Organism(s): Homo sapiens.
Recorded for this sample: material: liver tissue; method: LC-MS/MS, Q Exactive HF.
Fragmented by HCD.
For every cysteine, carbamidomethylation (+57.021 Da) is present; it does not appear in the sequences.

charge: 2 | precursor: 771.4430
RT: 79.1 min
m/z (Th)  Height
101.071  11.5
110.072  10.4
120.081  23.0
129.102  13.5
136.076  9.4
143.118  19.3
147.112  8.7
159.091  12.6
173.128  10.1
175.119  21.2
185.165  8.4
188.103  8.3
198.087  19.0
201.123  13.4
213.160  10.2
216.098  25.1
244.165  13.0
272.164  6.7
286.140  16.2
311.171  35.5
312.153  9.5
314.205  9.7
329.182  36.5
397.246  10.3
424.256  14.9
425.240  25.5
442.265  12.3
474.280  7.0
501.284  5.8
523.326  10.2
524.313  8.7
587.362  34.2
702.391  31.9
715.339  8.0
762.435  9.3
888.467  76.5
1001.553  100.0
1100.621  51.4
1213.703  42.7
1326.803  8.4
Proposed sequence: QSILVLWDINKRG - 99%
Mods: none | Formula: C70H116N20O19 | Monoisotopic mass: 1540.8726 Da | Protein: 17-beta-hydroxysteroid dehydrogenase 13 (HSD17B13, Q7Z5P4) | Protein's organism: Homo sapiens | Precursor neutral mass: 1540.871 Da
Peak assignments:
| m/z | ion |
|---|---|
| 101.07 | a1 |
| 159.09 | immonium W |
| 173.13 | internal-SI-CO |
| 185.17 | internal-LV-CO |
| 188.10 | a2 |
| 198.09 | b2-H2O |
| 201.12 | internal-SI |
| 213.16 | internal-LV |
| 216.10 | b2 |
| 311.17 | b3-H2O |
| 312.15 | b3-NH3 |
| 314.21 | internal-SIL |
| 329.18 | b3 |
| 424.26 | b4-H2O |
| 425.24 | b4-NH3 |
| 442.27 | b4 |
| 474.28 | y4 |
| 501.28 | y8++ |
| 523.33 | b5-H2O |
| 524.31 | b5-NH3 |
| 587.36 | y5 |
| 702.39 | y6 |
| 762.44 | p-H2O++ |
| 888.47 | y7 |
| 1001.55 | y8 |
| 1100.62 | y9 |
| 1213.70 | y10 |